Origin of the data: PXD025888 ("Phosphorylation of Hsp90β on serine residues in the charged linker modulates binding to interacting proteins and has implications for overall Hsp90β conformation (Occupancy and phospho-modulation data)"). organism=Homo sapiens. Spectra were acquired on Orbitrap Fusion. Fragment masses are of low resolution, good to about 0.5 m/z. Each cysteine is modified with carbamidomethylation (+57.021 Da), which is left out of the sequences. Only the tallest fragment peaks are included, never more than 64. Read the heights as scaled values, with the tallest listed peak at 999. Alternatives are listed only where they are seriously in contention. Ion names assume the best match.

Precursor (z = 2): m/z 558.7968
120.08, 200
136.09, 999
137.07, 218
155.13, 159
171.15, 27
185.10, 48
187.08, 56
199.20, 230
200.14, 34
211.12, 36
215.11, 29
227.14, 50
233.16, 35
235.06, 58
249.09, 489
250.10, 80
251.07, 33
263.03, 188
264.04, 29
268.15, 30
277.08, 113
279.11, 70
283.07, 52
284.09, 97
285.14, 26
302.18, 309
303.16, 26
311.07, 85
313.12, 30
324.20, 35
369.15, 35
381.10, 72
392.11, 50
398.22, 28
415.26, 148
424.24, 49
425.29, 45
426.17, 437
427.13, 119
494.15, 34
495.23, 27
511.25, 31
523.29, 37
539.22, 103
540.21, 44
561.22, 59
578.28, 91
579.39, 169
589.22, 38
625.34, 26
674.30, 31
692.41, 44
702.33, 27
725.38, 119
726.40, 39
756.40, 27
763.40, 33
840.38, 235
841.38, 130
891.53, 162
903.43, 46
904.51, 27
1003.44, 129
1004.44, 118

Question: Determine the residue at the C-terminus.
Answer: K = lysine.

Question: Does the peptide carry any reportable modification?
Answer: Yes, the following: a heavy SILAC label on K8.

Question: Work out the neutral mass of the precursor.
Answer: Take the m/z, subtract 1.00728, multiply what remains by 2, and you get 1115.579 Da.

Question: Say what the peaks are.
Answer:
imm(Y): 136.09
a2: 249.09
y2: 302.18
y6: 840.38
imm(F): 120.08
y1: 155.13
y3: 415.26
y6 13C: 841.38
y7: 1003.44
y5: 725.38
b2: 277.08
b4: 539.22
y2-H2O: 284.09
y4: 578.28
y4-NH3: 561.22
b3: 392.11
b4 13C: 540.21
y5 13C: 726.40
a4: 511.25
a5: 674.30
y3-NH3: 398.22
b5: 702.33

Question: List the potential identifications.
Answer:
* LYDFYLFK(+8): very strong

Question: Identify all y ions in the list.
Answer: y1, y2, y3, y4, y5, y6 and y7.